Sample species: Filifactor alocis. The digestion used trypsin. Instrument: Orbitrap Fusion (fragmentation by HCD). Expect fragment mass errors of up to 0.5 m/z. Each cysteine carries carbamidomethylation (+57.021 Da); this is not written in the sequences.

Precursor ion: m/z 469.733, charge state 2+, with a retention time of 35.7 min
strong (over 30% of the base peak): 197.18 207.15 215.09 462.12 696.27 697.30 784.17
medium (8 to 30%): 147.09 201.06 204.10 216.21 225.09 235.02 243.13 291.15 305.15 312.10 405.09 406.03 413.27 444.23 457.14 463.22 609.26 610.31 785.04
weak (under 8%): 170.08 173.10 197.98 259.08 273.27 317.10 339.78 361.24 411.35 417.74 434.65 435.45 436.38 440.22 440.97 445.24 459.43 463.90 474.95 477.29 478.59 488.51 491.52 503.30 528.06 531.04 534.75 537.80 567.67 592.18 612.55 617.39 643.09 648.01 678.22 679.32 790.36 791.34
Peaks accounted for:
147.09 y1
204.10 y2
215.09 a2
225.09 b2-H2O
243.13 b2
291.15 y3
305.15 y6++
312.10 b3-H2O
405.09 y4
444.23 y5-H2O
462.12 y5
463.22 y5 isotope
477.29 b4
609.26 y6
610.31 y6 isotope
678.22 y7-H2O
679.32 y7-NH3
696.27 y7
697.30 y7 isotope
Possible identities:
* EISFGNSGK	confident, 99%
Formula: C40H63N11O15; Calculated monoisotopic mass: 937.4505 Da; Bond coverage: 7 of 8; From protein: Uncharacterized protein (HMPREF0389_00424, D6GS68); Protein positions: 51-59; Species: Filifactor alocis; Neutral mass: 937.451 Da; Order not shown by the fragments: E1-I2